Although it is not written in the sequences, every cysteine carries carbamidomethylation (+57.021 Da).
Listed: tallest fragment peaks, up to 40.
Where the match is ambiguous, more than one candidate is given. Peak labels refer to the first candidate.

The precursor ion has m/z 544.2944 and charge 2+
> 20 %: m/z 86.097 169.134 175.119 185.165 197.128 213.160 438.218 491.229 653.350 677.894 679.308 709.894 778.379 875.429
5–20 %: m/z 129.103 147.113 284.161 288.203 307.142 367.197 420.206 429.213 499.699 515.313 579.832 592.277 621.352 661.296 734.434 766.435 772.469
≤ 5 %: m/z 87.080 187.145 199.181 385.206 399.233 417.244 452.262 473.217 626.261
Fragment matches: 185.165: a2 | 679.308: y6 | 169.134: internal VP-CO | 438.218: y8(2+) | 86.097: immonium L/I | 491.229: y4 | 197.128: internal VP | 875.429: y8 | 213.160: b2 | 778.379: y7 | 592.277: y5 | 307.142: y2 | 429.213: y8-H2O(2+) | 284.161: internal PVS | 129.103: y1-H2O | 661.296: y6-H2O | 147.113: y1 | 473.217: y4-H2O | 385.206: internal PVST
Call: IVPVSTPSCK, 0.99
Share of listed intensity explained: 74%
Bond coverage: 7 of 9
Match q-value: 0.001
From protein: Glucosidase (FRAAL3656, Q0RJL3)
Organism: Frankia alni
Observed mass: 1086.574 Da
Specificity: one end was not made by the enzyme

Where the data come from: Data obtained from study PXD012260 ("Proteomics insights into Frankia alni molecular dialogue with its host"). This one is from Frankia alni ACN14a. Sample details: strain: ACN14a. Proteolysis: trypsin. Measurements were performed with Q Exactive as the instrument.